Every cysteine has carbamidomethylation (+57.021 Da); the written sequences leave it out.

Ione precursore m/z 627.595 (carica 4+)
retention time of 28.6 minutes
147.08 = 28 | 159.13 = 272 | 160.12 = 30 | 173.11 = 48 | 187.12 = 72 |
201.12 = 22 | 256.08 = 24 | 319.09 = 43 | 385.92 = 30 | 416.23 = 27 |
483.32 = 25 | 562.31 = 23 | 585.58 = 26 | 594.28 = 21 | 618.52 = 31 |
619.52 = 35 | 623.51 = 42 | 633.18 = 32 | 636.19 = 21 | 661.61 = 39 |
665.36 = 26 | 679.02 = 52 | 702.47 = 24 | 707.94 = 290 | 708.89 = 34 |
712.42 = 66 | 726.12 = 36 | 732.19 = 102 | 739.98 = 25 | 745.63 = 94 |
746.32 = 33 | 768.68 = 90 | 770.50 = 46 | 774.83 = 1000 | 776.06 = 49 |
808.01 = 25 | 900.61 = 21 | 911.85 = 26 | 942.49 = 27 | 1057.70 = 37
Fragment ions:
- 147.08: y1 +K
- 416.23: y3 +IR
- 770.50: y6 +PQE
- 385.92: y6²⁺
- 942.49: y8 +AT
- 661.61: y12²⁺
- 707.94: y20³⁺
- 745.63: y21³⁺ +L
- 187.12: b2 +SV
- 768.68: y22-H2O³⁺
- 256.08: b3-H2O
- 159.13: a2
- 774.83: y22³⁺ or b16-H2O²⁺
Match: SVSLSGRPTAETGPPKATPQEIRK, fairly high
Formula: C107H183N33O36
Intensity explained: 68%
Residues the ladder does not order: S1-V2, S5-T12, G13-K16, A17-T18, P19-E21, I22-R23

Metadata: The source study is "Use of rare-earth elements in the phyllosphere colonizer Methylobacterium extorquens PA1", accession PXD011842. The biological material was derived from Methylorubrum extorquens PA1. Sample conditions: strain: PA1; material: bacterial cells. Proteolytic enzyme: trypsin. Note that the data were acquired on Orbitrap Fusion with HCD fragmentation. Fragment m/z values are accurate only to about 0.5.